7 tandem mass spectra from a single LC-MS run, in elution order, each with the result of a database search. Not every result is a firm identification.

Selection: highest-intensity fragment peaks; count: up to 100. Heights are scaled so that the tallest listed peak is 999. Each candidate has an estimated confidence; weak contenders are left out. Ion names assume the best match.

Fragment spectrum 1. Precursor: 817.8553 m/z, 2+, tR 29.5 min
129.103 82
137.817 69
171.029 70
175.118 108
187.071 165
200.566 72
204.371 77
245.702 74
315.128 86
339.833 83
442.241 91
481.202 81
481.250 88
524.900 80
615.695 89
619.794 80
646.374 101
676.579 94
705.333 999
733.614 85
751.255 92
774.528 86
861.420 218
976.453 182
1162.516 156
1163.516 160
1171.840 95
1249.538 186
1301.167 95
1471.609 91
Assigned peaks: no assignments
Suggested sequence: no confident match

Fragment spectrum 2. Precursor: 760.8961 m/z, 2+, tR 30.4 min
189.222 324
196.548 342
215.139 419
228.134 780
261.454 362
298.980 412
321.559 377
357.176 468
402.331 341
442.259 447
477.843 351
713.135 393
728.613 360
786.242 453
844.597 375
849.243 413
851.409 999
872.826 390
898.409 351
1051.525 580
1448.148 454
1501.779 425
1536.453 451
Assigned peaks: 228.134 (b2), 357.176 (b3), 851.409 (y8), 1051.525 (y10)
Suggested sequence: VQELSISTSDDAKK (favoured)

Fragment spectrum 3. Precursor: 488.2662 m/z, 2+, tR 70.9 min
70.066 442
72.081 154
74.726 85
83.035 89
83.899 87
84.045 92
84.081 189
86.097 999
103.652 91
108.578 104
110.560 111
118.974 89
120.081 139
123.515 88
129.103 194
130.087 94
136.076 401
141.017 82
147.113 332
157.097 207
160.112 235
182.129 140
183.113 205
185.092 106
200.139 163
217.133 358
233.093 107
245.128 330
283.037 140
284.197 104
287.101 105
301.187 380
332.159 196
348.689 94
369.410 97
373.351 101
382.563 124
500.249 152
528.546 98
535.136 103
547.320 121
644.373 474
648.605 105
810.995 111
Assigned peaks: no assignments
Suggested sequence: no peptide assigned

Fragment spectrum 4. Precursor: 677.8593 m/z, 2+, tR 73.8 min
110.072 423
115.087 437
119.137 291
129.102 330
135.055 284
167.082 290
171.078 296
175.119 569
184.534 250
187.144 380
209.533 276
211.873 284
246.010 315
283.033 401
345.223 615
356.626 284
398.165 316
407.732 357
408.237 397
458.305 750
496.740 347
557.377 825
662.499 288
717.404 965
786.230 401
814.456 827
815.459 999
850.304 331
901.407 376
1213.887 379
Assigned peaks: no assignments
Suggested sequence: no confident match

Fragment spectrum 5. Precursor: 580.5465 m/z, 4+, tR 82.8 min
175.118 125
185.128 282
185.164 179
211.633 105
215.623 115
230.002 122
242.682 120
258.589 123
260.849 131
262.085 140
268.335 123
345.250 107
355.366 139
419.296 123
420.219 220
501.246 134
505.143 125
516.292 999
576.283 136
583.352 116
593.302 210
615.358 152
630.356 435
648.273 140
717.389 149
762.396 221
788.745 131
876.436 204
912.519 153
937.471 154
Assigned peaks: no assignments
Suggested sequence: no confident match
A peptide near this m/z would explain some peaks: QHDIVIVGYSPLGTSR (3+, m/z 581.31): 175.118 (y1), 420.219 (y4), 593.302 (b5), 630.356 (y6), 717.389 (y7), 937.471 (y9)

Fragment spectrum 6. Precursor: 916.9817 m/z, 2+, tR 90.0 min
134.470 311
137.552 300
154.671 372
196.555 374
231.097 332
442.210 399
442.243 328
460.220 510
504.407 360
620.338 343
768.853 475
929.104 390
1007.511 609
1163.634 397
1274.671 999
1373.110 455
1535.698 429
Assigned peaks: 460.220 (PSFGA internal), 620.338 (y6), 1007.511 (y10), 1274.671 (y13)
Suggested sequence: VPSFGAPAVAQSTPSAAFK (uncertain)

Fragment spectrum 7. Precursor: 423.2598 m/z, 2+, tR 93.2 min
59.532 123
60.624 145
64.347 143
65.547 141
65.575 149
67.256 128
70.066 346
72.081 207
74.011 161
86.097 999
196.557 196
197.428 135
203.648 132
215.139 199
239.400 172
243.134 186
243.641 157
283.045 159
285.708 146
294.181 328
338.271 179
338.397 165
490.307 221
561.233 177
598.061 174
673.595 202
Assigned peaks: 70.066 (immonium P), 72.081 (immonium V), 86.097 (immonium L/I), 215.139 (a2), 243.134 (b2), 294.181 (y2), 490.307 (y4)
Suggested sequence: LEIPVFK (outside chance)

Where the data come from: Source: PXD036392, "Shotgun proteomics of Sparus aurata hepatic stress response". The sample analysed here came from Sparus aurata. Liver proteins extracted in urea/thiourea/CHAPS, cleaned up, SP3 digestion with Trypsin/LysC; 500 ng peptides on nanoLC (50 cm C18 EASY-Spray) coupled to Q Exactive, positive-mode DDA top-10 HCD, label-free. Conditions of this sample: material: liver; trial: overcrowding; time: 54 days. Protein digestion was performed with trypsin. MS used: Q Exactive.